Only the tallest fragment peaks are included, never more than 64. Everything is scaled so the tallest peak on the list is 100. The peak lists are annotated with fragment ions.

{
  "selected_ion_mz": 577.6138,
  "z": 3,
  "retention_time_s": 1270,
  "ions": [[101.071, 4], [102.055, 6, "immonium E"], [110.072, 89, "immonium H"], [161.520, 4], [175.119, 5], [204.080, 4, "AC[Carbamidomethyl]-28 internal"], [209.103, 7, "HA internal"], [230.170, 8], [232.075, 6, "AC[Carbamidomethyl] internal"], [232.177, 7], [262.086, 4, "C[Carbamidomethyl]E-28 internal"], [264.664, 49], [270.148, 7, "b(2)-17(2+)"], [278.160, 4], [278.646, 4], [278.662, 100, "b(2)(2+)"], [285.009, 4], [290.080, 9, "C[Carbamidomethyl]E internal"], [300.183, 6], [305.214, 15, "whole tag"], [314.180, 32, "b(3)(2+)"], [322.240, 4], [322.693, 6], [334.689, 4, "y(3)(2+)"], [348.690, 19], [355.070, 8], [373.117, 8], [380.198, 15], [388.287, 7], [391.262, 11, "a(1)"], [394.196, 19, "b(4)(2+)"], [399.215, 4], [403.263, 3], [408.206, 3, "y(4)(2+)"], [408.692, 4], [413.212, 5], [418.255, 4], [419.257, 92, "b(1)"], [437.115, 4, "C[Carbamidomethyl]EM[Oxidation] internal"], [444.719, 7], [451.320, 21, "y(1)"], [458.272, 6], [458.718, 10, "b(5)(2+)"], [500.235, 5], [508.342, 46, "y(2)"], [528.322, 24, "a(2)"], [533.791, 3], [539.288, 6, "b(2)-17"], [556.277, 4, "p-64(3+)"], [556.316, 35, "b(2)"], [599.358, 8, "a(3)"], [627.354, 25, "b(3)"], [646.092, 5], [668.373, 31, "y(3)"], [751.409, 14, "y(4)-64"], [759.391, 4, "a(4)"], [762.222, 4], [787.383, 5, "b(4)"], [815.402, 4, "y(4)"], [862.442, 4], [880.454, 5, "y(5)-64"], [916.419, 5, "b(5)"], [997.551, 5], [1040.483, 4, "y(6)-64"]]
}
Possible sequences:
1. [TMTpro]-NHAC[Carbamidomethyl]EM[Oxidation]C[Carbamidomethyl]GK[TMTpro]	secure, 99%
Chemical formula: C57[13C]14H117N17[15N]4O22S3
Monoisotopic mass: 1729.8195 Da
Precursor error: +0.0 ppm
Explained intensity: 75%
Cleavages seen: 8 of 8

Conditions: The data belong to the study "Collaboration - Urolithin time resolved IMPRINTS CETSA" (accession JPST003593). The sample was obtained from Homo sapiens. Time-resolved IMPRINTS-CETSA was used to profile changes in protein thermal stability and abundance in HEK293 cells treated with urolithin. Cells from three biological replicates treated with DMSO or urolithin for 30 min, 2 h, 6 h and 12 h were heated and multiplexed with TMT16 labels, and each multiplex was fractionated before LC-MS. Peptides were generated by digestion with trypsin. Precursors were fragmented using HCD; instrument: Q Exactive.